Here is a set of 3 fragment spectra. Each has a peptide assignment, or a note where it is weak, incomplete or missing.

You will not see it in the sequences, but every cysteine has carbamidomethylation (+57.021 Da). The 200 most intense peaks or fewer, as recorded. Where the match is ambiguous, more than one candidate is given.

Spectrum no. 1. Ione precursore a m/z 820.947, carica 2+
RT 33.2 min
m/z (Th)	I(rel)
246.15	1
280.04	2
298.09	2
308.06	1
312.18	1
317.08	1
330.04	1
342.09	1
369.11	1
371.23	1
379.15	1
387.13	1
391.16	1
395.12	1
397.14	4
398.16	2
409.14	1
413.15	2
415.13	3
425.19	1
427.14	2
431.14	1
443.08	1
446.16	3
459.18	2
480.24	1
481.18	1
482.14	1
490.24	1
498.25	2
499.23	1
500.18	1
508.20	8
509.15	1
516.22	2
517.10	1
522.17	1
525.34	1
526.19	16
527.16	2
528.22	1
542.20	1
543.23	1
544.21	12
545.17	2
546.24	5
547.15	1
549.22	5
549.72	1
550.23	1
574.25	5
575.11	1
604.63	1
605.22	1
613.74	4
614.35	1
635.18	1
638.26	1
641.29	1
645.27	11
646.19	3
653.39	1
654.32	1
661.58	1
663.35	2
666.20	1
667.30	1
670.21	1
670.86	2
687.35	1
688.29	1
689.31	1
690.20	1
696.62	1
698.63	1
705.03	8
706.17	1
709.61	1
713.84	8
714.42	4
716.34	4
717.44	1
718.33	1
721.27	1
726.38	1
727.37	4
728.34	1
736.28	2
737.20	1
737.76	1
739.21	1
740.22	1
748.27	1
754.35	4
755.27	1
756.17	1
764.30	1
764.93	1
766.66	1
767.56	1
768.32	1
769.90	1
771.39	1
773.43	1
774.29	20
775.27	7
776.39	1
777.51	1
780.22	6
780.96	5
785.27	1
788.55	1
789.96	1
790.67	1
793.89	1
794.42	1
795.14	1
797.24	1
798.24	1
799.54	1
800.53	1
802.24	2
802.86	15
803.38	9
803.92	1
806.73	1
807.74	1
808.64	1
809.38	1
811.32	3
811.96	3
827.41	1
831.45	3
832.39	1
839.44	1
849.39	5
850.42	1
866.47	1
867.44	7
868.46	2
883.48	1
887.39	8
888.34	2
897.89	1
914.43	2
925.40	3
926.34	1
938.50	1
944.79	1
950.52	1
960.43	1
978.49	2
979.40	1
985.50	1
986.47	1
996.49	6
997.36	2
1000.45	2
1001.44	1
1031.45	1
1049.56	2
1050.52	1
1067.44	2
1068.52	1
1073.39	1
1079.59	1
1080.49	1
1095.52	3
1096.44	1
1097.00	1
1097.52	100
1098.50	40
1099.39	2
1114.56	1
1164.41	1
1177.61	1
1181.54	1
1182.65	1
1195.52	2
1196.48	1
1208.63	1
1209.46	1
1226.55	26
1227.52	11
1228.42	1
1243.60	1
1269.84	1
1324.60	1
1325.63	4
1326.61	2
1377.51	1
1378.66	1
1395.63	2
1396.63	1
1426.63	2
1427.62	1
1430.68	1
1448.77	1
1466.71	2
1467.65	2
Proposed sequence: LLGMEDDIPLRRGR, probability 95%
PTMs: none; Elemental formula: C69H121N23O21S; Calculated mass: 1639.8828 Da; Cleavages seen: 4 of 13
Fragment assignments:
- b4-H2O+, 397.14
- b4-H2O+ M+1, 398.16
- b4+, 415.13
- b5-H2O+, 526.19
- b5+ or y4+, 544.21
- y9++, 549.22
- y10++, 613.74
- y6+, 754.35
- y6+ M+1, 755.27
- b7+, 774.29
- b7+ M+1, 775.27
- precursor-H2O++, 811.96
- y7-H2O+, 849.39
- y7-H2O+ M+1, 850.42
- y7+, 867.44
- y7+ M+1, 868.46
- b8+, 887.39
- b8+ M+1, 888.34
- y9+, 1097.52
- y9+ M+1, 1098.50
- y10+, 1226.55
- y10+ M+1, 1227.52

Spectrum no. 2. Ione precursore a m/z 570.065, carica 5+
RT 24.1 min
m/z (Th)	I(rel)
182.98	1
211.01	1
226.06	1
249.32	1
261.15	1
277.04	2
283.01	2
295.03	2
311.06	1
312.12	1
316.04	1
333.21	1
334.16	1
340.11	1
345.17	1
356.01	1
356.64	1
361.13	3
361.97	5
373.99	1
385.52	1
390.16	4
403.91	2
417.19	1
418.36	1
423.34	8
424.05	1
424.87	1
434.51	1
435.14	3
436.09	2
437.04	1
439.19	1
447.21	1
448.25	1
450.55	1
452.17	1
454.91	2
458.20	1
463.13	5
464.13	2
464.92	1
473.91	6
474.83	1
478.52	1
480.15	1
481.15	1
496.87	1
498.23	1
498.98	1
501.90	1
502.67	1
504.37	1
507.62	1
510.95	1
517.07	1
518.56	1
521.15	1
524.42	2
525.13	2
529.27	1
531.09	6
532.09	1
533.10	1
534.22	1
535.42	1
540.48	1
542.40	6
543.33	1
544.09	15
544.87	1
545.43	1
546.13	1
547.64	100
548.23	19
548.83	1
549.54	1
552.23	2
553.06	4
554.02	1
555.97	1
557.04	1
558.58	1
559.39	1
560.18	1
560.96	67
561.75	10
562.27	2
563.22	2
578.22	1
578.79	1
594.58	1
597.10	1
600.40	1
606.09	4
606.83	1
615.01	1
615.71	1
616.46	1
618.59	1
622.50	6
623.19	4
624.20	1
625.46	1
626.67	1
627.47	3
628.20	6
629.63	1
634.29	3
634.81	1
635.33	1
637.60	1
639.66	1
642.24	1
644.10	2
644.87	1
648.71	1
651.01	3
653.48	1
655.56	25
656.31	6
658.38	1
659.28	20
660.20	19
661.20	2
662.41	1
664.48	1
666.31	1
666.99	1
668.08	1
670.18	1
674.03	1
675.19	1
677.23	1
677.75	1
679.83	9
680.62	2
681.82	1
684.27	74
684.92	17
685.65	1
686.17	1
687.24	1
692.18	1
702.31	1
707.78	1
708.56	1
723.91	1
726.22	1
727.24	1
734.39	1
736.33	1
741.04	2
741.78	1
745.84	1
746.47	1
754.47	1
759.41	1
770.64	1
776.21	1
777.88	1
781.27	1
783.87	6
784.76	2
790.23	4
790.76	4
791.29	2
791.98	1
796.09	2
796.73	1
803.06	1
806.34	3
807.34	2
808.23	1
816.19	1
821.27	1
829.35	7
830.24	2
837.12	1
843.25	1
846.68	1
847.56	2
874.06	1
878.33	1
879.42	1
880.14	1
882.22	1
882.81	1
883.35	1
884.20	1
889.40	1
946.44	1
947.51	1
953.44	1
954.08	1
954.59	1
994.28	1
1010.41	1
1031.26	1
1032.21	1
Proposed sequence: TSREDMFSEKQDIPFVEQEDPYR, probability 90%
PTMs: none; Elemental formula: C123H184N32O44S; Calculated mass: 2845.2865 Da; Cleavages seen: 2 of 22
Fragment assignments:
- y3+, 435.14
- b9++, 542.40

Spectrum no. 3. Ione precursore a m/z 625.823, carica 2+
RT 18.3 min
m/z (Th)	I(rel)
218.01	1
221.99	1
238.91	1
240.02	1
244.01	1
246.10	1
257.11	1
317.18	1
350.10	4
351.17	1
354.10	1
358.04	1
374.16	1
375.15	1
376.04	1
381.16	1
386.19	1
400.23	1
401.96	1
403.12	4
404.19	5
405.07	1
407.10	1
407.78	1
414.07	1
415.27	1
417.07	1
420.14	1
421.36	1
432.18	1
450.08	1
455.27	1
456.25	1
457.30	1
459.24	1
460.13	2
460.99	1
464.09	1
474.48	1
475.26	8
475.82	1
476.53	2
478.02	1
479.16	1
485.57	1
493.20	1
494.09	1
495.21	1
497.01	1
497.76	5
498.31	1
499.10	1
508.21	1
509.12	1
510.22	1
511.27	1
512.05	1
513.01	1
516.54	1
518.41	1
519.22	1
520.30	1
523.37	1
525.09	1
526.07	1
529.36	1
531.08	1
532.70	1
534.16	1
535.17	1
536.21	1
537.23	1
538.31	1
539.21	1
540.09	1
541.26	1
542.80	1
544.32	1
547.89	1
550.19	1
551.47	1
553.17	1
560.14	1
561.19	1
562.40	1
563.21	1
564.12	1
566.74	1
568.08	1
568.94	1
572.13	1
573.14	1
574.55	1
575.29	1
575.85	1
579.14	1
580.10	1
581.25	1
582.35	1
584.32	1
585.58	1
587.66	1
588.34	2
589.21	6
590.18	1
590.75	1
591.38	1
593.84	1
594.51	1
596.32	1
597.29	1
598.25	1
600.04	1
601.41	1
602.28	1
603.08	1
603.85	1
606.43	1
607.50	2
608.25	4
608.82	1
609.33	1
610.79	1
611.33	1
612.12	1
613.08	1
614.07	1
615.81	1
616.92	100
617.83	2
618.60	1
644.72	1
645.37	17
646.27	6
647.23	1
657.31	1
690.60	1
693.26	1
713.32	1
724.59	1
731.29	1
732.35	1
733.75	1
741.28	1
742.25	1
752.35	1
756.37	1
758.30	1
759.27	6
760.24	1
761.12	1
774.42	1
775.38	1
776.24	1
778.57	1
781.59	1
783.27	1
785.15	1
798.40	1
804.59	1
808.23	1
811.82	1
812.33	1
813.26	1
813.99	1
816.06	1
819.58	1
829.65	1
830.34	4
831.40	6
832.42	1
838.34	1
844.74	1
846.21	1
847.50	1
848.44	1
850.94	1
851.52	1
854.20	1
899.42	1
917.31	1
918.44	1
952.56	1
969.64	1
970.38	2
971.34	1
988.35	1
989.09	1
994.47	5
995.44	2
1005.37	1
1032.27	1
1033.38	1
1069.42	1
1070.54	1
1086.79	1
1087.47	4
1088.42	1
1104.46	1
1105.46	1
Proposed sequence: KFGADDKNEVK, probability 35%
Fragment assignments:
- b4+, 404.19
- b4+ M+1, 405.07
- precursor-H2O++, 616.92
- y7-NH3+, 830.34
- b10-NH3+, 1087.47
- b10-NH3+ M+1, 1088.42

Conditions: Species of origin: Homo sapiens. The study asks which serum proteins travel with IgA1 in circulating immune complexes in IgA nephropathy. Serum IgA1 from patients and healthy controls was purified and separated by size exclusion chromatography into three molecular forms: immune complexes, polymeric IgA1 and monomeric IgA1. Each form was proteolytically digested and its proteome profiled by LC-MS. Digestion of the proteins employed trypsin. The instrument in this experiment was LTQ Orbitrap Velos. The fragment scans are low resolution (about ±0.5 m/z).